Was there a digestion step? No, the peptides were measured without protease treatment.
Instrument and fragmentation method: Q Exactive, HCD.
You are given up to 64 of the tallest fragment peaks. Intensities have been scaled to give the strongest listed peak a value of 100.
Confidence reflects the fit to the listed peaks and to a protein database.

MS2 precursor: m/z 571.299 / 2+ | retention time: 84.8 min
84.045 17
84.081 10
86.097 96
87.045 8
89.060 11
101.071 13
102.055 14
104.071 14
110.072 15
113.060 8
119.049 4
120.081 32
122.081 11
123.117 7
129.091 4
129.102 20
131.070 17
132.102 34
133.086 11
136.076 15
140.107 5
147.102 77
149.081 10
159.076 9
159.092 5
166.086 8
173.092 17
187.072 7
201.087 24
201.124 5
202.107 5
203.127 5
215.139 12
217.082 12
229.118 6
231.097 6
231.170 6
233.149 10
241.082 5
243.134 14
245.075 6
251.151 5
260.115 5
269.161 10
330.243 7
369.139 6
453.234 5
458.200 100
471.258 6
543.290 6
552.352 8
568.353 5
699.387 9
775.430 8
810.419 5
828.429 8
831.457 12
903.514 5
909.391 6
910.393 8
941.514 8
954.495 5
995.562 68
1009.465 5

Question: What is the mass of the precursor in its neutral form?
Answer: M = (m/z − 1.00728) × 2 = 1140.583 Da.

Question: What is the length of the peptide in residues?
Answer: A total of 10 residues.

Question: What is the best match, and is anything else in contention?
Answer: AELEM(+15.99)GLLHL
Conf.: firm
Alternative assignments: n/a

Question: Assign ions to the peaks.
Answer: imm E-H2O at 84.05, imm L/I at 86.10, imm E at 102.06, imm H at 110.07, y(1) at 132.10, a(2) at 173.09, b(2) at 201.09, y(2)-H2O at 251.15, y(2) at 269.16, y(8)^2 at 471.26, y(5) at 552.35, y(6) at 699.39, y(7)-H2O at 810.42, y(7) at 828.43, y(8) at 941.51

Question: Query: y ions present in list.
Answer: y1, y2, y5, y6, y7 and y8.

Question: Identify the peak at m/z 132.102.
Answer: At m/z 132.102: y(1), corresponding to the last residue (L), charge 1+.